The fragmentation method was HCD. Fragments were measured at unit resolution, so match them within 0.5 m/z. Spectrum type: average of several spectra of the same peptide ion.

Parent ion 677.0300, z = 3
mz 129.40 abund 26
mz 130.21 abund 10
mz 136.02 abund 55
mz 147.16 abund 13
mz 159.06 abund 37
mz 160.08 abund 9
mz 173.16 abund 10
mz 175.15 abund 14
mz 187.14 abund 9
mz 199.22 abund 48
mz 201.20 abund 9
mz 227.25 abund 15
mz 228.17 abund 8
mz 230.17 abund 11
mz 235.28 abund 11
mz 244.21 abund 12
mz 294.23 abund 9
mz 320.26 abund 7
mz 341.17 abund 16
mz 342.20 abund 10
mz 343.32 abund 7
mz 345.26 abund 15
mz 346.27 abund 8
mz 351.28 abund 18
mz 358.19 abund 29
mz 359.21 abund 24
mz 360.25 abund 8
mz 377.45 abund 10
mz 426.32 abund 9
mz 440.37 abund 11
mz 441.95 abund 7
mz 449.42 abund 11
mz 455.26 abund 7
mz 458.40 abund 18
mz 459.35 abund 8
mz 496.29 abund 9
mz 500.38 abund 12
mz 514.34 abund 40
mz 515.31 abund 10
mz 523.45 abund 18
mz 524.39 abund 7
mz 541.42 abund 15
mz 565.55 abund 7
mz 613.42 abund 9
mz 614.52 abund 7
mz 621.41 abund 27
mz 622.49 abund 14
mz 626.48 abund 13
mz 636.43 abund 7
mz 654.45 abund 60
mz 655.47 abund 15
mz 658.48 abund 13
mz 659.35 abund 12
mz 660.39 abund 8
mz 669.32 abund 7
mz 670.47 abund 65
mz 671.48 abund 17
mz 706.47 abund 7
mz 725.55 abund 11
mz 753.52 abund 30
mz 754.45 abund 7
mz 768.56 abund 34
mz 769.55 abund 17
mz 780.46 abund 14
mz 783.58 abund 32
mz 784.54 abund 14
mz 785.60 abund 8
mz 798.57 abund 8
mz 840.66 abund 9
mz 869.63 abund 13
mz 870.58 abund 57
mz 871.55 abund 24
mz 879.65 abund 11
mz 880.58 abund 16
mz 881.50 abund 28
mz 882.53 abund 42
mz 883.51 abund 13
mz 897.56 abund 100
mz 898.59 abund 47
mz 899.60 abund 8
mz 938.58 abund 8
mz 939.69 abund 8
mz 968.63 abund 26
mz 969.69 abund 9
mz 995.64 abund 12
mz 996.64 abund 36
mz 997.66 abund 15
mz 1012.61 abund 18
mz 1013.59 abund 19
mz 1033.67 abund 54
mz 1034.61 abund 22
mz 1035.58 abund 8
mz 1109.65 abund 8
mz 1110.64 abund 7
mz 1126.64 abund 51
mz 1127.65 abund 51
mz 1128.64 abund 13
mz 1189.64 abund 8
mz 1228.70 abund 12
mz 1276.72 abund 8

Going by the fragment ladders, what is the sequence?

For the precursor at m/z 677.0300 in charge state 3+, the neutral mass is 2028.068 Da.

y series, C-terminal residue first, counted from water plus a proton (19.018):
y1 147.16: +128.14 = K/Q
y2 294.23: +147.07 = F
y3 351.28: +57.05 = G
y4 514.34: +163.06 = Y
y5 613.42: +99.08 = V
y6 670.47: +57.05 = G
y7 783.58: +113.11 = L/I
y8 870.58: +87.00 = S
y9 1033.67: +163.09 = Y
y? 1189.64: +155.97 = a gap that may be R, or G + V (this step gives no order)
y? 1276.72: +87.08 = S
From: last y ion; to: whole peptide (MH+); difference: 752.36 = a gap, left open

Take a proton (1.007) as the start and read the b series from the N-terminus:
b? 541.42: +540.41 = a gap, left open
b? 654.45: +113.03 = L/I
b? 753.52: +99.07 = V
b? 897.56: +144.04 = a gap that may be G + S (this step gives no order)
b? 996.64: +99.08 = V

Joining the ladders at b 897.56 and y 1189.64: 57.12 = G

Partial sequence: [gap 540.41]LVSGVYSLGVYGF(K/Q). L stands for leucine or isoleucine, which have the same mass.

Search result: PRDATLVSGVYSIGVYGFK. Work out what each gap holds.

PRDAT weighs 540.266, for the gap of 540.41.
Calculated mass 2028.068 Da; observed 2028.068 Da.

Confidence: 99%
Assignments: 136.02 imm Y; 147.16 y(1); 294.23 y(2); 351.28 y(3); 377.45 b(7)²⁺; 440.37 b(4) or b(9)-H2O²⁺; 449.42 b(9)²⁺; 514.34 y(4); 515.31 y(4) iso1; 541.42 b(5); 613.42 y(5); 626.48 a(6); 636.43 b(6)-H2O; 654.45 b(6); 655.47 b(6) iso1; 670.47 y(6); 671.48 y(6) iso1; 725.55 a(7); 753.52 b(7); 754.45 b(7) iso1; 783.58 y(7); 784.54 y(7) iso1; 870.58 y(8); 871.55 y(8) iso1; 879.65 y(17)-H2O²⁺ or b(9)-H2O; 897.56 b(9); 898.59 b(9) iso1; 996.64 b(10); 997.66 b(10) iso1; 1033.67 y(9); 1034.61 y(9) iso1; 1189.64 y(11); 1228.70 b(12)-H2O; 1276.72 y(12)